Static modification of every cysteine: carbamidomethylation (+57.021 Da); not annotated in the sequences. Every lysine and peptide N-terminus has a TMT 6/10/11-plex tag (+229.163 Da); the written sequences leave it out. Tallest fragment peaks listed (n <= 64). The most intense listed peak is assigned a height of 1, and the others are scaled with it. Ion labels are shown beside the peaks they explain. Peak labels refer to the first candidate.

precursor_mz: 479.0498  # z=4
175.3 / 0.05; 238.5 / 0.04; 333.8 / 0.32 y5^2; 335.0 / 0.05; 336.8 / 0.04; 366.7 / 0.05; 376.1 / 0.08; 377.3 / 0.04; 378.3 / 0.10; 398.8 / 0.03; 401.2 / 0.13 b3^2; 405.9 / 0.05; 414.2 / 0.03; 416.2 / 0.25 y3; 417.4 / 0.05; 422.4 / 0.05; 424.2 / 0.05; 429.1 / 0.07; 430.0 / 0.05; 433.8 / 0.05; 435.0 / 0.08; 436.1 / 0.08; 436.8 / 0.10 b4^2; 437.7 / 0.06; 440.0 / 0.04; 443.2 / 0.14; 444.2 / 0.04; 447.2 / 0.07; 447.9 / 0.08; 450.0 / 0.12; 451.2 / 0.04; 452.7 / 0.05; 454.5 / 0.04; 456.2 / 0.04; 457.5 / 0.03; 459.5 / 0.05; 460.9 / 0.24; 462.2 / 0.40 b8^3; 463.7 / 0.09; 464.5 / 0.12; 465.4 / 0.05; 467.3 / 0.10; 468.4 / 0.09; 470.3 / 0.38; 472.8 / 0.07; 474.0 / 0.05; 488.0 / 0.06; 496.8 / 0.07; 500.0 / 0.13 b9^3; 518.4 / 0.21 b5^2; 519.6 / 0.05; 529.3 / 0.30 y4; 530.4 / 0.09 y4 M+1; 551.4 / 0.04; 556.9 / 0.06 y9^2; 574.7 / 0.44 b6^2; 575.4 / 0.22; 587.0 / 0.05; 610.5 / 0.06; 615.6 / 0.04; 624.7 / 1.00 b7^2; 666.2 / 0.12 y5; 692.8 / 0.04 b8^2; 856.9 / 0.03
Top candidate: VKDAYLVHLIQR
Assignment confidence: 99%
Alternatives: none close
Chemical formula: C83[13C]8H151N21[15N]2O21
Monoisotopic mass: 1912.1664 Da
Precursor mass error: +1.9 ppm
Share of listed intensity explained: 50%
Bond coverage: 7 of 11
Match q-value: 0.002
Protein match: Probable ATP-dependent RNA helicase DDX49 (DDX49, Q9Y6V7)
Position in protein: 230-241
Species: Homo sapiens
Neutral mass: 1912.170 Da

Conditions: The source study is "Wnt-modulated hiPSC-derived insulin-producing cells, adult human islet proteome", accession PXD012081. The origin of the sample is Homo sapiens. Experimental condition: run type: fraction series; material: hiPSC-derived pancreatic endocrine cells and adult pancreatic islets (mixed in TMT pool); extract: basic pH reversed-phase peptide fraction. The proteins were cleaved with trypsin. MS instrument: Orbitrap Fusion | fragmentation: CID. Low-resolution MS/MS; allow 0.5 m/z on fragment masses.